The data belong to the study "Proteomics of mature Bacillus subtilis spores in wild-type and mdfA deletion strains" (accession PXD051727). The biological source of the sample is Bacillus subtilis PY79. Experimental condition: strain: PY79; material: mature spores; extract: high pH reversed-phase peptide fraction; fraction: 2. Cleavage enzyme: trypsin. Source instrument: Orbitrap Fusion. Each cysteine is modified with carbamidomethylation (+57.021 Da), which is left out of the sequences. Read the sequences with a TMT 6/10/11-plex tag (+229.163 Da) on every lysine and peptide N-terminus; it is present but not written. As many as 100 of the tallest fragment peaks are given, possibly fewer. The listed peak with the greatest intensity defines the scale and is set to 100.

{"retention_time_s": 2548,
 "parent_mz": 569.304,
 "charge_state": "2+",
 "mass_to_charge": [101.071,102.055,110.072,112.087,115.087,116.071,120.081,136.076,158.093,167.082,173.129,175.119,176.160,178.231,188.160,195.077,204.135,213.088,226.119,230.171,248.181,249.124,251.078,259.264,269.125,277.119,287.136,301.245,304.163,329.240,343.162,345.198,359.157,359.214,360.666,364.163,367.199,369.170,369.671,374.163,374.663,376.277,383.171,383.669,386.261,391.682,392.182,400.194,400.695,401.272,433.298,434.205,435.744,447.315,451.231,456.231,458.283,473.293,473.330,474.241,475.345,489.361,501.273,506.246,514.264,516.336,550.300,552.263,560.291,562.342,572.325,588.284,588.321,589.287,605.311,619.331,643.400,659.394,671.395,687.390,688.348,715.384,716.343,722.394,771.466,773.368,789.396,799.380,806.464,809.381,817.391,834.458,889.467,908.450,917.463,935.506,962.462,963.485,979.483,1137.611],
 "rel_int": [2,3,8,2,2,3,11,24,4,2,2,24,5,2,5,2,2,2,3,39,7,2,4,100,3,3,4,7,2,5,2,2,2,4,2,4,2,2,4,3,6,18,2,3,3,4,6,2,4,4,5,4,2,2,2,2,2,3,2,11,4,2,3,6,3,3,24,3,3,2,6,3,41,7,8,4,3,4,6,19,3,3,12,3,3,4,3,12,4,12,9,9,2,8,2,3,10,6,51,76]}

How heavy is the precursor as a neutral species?
By the relation M = (m/z − 1.00728) × 2, M is 1136.593 Da.

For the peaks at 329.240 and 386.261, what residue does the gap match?
The peaks are 57.021 apart, matching glycine (G) with residue mass 57.021.

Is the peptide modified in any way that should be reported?
No, nothing to report.

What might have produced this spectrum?
#1 VGSDVFER: 90%

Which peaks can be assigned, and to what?
102.055: E immonium, 112.087: R-17 immonium, 120.081: F immonium, 158.093: y1-17, 175.119: y1, 230.171: cleaved tag, 287.136: y2-17, 301.245: a1, 304.163: y2, 329.240: b1, 359.157: internal GSDV, 386.261: b2, 434.205: y3-17, 451.231: y3, 473.293: b3, 550.300: y4, 588.321: b4, 659.394: a5, 687.390: b5, 806.464: a6, 809.381: y7, 834.458: b6, 1137.611: precursor